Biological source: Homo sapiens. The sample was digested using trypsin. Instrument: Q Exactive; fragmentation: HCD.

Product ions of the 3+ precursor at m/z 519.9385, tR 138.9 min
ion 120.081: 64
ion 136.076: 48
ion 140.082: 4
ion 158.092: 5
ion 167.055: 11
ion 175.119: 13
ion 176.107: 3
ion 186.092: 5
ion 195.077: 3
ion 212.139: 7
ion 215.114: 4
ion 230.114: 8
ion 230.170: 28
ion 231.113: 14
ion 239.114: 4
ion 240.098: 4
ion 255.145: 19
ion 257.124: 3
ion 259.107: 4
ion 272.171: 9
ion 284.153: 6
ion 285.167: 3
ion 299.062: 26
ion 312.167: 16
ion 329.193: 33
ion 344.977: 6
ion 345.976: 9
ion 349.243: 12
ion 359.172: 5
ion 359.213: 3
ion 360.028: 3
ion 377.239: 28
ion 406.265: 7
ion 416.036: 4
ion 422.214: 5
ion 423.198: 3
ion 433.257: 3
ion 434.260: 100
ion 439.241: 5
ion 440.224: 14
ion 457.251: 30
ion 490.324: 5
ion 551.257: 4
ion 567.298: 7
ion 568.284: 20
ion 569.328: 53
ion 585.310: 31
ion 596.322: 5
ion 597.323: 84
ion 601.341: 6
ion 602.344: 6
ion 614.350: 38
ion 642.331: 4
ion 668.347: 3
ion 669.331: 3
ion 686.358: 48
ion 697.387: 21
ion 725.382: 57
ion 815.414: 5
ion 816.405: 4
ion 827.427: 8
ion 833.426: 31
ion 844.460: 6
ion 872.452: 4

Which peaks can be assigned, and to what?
{"120.08": "F immonium", "136.08": "Y immonium", "158.09": "y1-NH3", "175.12": "y1", "230.11": "internal TQ", "230.17": "whole tag", "255.15": "y2-NH3", "257.12": "internal QQ", "272.17": "y2", "312.17": "y3-NH3", "329.19": "y3", "349.24": "a1", "377.24": "b1", "406.27": "a2", "434.26": "b2", "439.24": "y4-H2O", "440.22": "y4-NH3", "457.25": "y4", "568.28": "y5-NH3", "569.33": "a3", "585.31": "y5", "597.32": "b3", "668.35": "y6-H2O", "669.33": "y6-NH3", "686.36": "y6", "697.39": "a4", "725.38": "b4", "815.41": "y7-H2O", "816.41": "y7-NH3", "833.43": "y7", "844.46": "a5", "872.45": "b5"}

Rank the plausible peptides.
(+229.16)-FGYQFTQQGPR
Confidence in the match: 99%
Next best: none close

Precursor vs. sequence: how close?
Compared with the calculated m/z (519.9386), the error amounts to -0.1 ppm.

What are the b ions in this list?
b1, b2, b3, b4 and b5.